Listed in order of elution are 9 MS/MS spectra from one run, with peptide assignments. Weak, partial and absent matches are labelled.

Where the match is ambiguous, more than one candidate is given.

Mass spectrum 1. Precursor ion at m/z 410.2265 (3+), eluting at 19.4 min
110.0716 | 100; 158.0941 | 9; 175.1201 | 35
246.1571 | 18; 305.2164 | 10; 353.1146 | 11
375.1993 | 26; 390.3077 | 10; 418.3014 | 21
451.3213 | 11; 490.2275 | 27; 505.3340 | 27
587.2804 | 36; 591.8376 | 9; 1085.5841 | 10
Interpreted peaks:
175.1201,y1+
246.1571,y2+
375.1993,y3+
490.2275,y4+
587.2804,y5+
418.3014,b1+
505.3340,b2+
158.0941,y1-NH3+
390.3077,a1+
110.0716,imm H
305.2164,intact tag
Sequence: [TMTpro]-ISHPDEAR
Conf.: confident, 99%

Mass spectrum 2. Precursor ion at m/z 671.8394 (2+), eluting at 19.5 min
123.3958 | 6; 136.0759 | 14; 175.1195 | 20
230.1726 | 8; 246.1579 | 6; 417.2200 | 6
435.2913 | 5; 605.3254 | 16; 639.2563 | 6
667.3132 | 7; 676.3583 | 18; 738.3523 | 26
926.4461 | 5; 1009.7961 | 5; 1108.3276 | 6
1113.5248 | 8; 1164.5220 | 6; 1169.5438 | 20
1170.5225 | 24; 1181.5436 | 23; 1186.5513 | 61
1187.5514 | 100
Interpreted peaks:
175.1195,y1+
246.1579,y2+
417.2200,y4+
667.3132,y6+
738.3523,y7+
605.3254,b3+
676.3583,b4+
926.4461,b6+
136.0759,imm Y
Sequence: [TMTpro]-GNEAYSGNAR
Conf.: probable, 85%

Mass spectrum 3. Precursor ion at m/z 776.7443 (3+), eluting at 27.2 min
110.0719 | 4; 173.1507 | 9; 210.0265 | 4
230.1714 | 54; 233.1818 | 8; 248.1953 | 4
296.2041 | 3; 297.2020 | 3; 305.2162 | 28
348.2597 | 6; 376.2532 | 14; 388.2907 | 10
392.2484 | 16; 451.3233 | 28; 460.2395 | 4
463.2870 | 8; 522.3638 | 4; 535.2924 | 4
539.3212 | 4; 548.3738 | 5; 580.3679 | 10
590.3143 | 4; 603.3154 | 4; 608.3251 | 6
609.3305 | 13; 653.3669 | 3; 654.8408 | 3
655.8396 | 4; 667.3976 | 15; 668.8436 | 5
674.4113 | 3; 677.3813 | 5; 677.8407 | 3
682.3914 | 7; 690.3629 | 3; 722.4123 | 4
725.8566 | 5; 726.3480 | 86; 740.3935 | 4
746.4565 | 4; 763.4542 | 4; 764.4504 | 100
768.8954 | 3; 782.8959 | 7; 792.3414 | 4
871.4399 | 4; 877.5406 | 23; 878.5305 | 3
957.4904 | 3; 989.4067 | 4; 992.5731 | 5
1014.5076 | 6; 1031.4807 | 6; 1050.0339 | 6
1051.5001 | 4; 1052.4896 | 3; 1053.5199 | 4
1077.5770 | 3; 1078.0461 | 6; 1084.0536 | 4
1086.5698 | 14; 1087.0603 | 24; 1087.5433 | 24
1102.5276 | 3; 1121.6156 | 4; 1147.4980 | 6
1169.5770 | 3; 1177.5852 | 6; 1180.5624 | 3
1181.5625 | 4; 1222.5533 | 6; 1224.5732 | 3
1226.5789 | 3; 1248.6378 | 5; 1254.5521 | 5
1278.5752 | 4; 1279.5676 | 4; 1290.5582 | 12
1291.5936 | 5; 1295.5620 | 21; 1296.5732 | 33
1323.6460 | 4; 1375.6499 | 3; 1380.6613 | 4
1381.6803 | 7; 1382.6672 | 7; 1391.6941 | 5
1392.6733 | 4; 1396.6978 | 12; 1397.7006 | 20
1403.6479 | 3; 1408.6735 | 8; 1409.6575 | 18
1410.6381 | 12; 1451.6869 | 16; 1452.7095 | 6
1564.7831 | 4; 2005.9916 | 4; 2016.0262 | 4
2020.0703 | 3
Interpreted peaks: nothing assigned
Sequence: unidentified

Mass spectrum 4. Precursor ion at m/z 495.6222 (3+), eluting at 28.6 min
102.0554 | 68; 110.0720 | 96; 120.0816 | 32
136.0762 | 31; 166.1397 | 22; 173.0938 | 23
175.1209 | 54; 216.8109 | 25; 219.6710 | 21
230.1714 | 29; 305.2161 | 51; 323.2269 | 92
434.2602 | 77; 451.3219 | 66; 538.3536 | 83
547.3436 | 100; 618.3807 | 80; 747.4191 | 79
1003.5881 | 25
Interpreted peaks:
451.3219,y1+
538.3536,y2+
434.2602,b1+
547.3436,b2+
618.3807,b3+
747.4191,b4+
102.0554,imm E
305.2161,intact tag
Sequence: [TMTpro]-ELAEAESK[TMTpro]
Conf.: probable, 95%

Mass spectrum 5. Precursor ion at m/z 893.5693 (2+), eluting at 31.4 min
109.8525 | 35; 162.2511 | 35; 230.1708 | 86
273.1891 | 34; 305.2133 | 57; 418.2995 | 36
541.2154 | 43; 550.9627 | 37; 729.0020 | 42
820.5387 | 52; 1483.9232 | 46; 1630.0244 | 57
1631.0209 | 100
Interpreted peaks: nothing assigned
Sequence: no confident match

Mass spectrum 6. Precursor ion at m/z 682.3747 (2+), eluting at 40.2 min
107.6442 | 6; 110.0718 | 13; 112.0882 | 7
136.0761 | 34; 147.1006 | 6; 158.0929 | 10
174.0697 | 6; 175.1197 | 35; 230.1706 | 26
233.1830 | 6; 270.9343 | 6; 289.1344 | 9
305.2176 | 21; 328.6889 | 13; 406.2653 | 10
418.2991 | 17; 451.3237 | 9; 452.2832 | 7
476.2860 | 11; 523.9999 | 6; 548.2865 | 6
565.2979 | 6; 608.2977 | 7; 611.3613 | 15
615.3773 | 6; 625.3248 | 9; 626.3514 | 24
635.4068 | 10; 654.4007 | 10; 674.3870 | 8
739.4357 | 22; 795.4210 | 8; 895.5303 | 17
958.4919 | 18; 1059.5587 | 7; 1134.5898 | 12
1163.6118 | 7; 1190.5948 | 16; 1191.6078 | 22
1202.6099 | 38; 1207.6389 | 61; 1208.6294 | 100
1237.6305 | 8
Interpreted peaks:
175.1197,y1+
625.3248,y5+
795.4210,y7+
958.4919,y8+
406.2653,b1+
626.3514,b3+
739.4357,b4+
895.5303,b6+
158.0929,y1-NH3+
289.1344,y2-NH3+
608.2977,y5-NH3+
112.0882,imm R-NH3
136.0761,imm Y
305.2176,intact tag
Sequence: [TMTpro]-TYGLVGYMR
Conf.: probable, 90%

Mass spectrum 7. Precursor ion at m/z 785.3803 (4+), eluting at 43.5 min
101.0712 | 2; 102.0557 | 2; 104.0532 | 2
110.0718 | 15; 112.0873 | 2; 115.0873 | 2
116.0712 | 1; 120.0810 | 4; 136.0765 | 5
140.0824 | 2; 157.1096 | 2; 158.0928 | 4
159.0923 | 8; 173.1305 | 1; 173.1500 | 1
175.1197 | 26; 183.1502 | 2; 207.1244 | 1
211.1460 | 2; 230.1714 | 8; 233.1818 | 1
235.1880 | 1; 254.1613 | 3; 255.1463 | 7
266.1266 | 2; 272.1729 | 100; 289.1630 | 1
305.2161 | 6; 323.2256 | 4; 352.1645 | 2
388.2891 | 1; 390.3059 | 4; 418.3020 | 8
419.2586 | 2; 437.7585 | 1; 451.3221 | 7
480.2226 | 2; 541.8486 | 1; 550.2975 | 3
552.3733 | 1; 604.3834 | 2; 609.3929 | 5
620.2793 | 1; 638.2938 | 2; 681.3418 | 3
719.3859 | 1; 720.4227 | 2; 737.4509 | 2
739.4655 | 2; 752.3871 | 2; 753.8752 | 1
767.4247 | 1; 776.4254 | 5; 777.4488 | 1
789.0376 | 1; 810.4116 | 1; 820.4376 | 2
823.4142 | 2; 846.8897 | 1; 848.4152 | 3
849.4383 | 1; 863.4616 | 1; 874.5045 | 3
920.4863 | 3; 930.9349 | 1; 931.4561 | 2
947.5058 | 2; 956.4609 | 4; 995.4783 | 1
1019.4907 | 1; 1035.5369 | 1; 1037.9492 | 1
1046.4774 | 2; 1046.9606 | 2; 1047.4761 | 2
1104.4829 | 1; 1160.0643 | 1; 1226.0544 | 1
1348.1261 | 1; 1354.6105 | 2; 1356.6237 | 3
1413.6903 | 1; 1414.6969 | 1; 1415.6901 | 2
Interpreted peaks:
175.1197,y1+
289.1630,y2+
956.4609,y9+
1356.6237,y12+
418.3020,b1+
820.4376,b5+
157.1096,y1-H2O+
158.0928,y1-NH3+
810.4116,y8-NH3+
390.3059,a1+
102.0557,imm E
112.0873,imm R-NH3
159.0923,imm W
305.2161,intact tag
Sequence: [TMTpro]-IEGTDSERTTSWDERDELSGSPPNR
Conf.: likely, 65%

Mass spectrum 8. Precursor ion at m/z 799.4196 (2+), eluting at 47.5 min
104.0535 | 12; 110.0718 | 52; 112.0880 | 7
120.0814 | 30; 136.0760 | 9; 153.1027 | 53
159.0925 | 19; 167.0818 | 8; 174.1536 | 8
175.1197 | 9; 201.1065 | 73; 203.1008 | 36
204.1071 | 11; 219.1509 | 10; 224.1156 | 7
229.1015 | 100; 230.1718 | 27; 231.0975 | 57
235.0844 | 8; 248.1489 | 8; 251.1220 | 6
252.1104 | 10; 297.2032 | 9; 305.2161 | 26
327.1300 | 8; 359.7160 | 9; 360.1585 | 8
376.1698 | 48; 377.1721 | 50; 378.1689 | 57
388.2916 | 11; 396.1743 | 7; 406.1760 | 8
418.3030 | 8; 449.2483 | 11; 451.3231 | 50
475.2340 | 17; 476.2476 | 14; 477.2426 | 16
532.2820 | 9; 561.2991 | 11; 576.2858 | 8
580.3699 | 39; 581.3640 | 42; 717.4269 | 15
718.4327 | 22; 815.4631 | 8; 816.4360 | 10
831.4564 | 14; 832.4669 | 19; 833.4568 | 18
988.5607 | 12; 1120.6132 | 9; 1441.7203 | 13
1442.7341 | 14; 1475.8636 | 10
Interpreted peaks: nothing assigned
Sequence: none found

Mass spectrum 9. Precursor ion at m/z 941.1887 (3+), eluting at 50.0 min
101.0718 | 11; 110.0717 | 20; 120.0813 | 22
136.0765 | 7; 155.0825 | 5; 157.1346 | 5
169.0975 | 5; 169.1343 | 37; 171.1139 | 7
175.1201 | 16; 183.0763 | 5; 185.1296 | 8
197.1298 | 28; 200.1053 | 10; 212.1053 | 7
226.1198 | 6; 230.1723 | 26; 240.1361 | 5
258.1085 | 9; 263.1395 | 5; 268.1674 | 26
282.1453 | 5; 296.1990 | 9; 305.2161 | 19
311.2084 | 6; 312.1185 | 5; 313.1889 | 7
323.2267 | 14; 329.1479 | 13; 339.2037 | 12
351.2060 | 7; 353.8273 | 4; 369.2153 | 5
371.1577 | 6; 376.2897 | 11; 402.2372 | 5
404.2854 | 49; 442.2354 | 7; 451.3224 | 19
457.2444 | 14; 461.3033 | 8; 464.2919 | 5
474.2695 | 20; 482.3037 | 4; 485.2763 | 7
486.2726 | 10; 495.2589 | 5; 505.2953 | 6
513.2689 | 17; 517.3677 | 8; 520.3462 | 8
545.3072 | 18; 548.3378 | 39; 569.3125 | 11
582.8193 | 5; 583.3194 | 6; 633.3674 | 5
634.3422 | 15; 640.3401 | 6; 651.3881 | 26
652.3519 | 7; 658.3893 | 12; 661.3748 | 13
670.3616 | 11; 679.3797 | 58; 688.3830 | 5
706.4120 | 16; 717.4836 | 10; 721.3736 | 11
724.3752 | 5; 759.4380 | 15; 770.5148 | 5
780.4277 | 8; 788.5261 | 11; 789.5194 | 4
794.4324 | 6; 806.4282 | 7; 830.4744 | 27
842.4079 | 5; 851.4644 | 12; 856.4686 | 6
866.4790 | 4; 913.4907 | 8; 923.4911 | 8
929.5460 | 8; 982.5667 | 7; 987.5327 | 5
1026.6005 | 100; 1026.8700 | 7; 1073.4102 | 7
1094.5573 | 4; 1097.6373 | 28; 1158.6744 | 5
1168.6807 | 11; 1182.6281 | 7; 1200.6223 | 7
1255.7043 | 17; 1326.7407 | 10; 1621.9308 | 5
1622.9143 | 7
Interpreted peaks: nothing assigned
Sequence: no peptide assigned

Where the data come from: Sampled organism(s): Mus musculus. Chronic restraint stress was used to model depression in mice, and proteins of the medial prefrontal cortex were compared between stressed and control mice by TMT-labelled quantitative proteomics. Differential proteins were analysed for functional enrichment, pointing to synaptic function, autophagy and Wnt2b/beta-catenin signalling. Sample conditions: material: medial prefrontal cortex. The protease here was trypsin. Analysis was carried out on Orbitrap Fusion Lumos.